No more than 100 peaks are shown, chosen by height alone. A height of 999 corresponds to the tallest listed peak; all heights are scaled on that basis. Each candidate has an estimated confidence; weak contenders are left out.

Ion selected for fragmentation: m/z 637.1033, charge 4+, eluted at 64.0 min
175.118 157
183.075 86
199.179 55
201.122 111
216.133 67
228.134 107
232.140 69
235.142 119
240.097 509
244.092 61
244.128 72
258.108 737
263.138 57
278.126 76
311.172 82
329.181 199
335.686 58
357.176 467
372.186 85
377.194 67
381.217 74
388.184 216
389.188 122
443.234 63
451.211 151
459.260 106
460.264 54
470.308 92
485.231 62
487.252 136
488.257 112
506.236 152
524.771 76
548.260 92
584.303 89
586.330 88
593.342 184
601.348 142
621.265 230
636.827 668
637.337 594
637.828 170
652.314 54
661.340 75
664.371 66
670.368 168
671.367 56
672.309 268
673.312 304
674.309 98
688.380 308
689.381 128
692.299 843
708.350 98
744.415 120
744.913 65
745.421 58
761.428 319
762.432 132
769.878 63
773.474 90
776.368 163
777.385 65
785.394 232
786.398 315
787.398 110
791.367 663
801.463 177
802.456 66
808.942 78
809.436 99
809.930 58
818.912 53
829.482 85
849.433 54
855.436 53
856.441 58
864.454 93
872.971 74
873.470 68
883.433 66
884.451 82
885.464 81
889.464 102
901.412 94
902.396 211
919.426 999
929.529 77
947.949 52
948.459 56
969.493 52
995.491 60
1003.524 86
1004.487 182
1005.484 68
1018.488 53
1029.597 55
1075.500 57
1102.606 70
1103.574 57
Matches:
  RLTVMSLQESGLKVNQPASFAIR (confident, 99%)
Formula: C111H189N33O33S | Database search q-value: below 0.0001 | Source protein: Filamin-B (FLNB, O75369) | Residues: 2289-2311 | Neutral mass: 2544.384 Da | Residues whose order the peaks leave open: R1-V4, S10-K13, N15-Q16, S19-I22
Fragment assignments:
175.118 → y1
335.686 → b6-H2O^2
381.217 → y7^2
470.308 → b4
593.342 → y5
601.348 → b5
664.371 → y6
670.368 → b6-H2O
671.367 → b6-H2O 13C
688.380 → b6
689.381 → b6 13C
744.415 → y14^2
744.913 → y14^2 13C
745.421 → y14^2 13C2
761.428 → y7
762.432 → y7 13C
773.474 → a7
801.463 → b7
808.942 → y15^2
864.454 → y16-NH3^2
872.971 → y16^2
873.470 → y16^2 13C
929.529 → b8
1003.524 → y9
1102.606 → y10

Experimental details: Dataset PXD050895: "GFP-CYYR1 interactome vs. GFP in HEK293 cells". The sample material stems from Homo sapiens. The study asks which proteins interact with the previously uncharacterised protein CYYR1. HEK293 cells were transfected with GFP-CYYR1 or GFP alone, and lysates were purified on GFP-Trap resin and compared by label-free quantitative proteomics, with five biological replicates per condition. Experimental condition: strain: HEK293; material: cell lysate; extract: GFP-Trap affinity pull-down. The proteins had been digested by trypsin. Acquired on Q Exactive HF-X with HCD.